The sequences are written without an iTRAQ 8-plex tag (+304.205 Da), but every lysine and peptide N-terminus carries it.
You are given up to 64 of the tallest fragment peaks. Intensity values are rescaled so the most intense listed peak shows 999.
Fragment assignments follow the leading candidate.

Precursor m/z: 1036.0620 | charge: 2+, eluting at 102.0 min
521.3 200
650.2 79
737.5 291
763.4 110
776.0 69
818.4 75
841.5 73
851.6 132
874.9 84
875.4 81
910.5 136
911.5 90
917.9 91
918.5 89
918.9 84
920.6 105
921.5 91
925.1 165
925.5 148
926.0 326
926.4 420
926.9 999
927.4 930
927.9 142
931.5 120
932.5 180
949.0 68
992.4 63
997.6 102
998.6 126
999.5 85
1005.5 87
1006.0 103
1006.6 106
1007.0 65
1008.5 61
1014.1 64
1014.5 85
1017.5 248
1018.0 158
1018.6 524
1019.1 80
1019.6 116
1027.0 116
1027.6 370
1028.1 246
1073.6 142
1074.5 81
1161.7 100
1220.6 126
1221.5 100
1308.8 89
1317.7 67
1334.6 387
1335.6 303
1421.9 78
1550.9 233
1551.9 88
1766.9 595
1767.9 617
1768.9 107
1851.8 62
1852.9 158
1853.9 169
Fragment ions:
* 521.3 = y4
* 650.2 = y5 +E
* 763.4 = y6 +L
* 910.5 = y7 +F
* 1073.6 = y8 +Y
* 1220.6 = y9 +F
* 1334.6 = y10 +N
* 737.5 = b1 +K
* 851.6 = b2 +N
* 998.6 = b3 +F
* 1161.7 = b4 +Y
* 1308.8 = b5 +F
* 1421.9 = b6 +L
* 1550.9 = b7 +E
* 776.0 = b7²⁺
* 841.5 = b8²⁺ +M
* 949.0 = b10²⁺ +NT
* 1317.7 = y10-NH3
* 1027.6 = prec-H2O²⁺
* 911.5 = y7 M+1
* 999.5 = b3 M+1
* 1074.5 = y8 M+1
* 1221.5 = y9 M+1
* 1335.6 = y10 M+1
* 1551.9 = b7 M+1
Candidate: KNFYFLEMNTR [firm]
Modified residues: only the fixed ones | Molecular formula: C81[13C]14H147N23[15N]2O24S | Theoretical neutral mass: 2070.1182 Da | Bond coverage: 9 of 10 | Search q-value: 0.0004 | Source protein: Propionyl-CoA carboxylase alpha chain, mitochondrial (PCCA, P05165) | Location: 343-353 | Observed mass: 2070.109 Da | Order not shown by the fragments: N9-T10

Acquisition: The sample analysed here came from Homo sapiens. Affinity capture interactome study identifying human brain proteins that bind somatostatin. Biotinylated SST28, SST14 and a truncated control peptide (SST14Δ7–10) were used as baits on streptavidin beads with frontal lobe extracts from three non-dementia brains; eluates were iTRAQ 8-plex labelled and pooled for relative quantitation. Conditions of this sample: material: brain frontal lobe extract; clinical group: non-dementia postmortem; extract: streptavidin affinity capture eluate with biotinylated somatostatin peptide baits; mixed baits: SST28, SST14, SST14Δ7–10 control. Protease for the digest: trypsin. Measured on Orbitrap Fusion ETD (CID). Fragment tolerance: 0.5 m/z.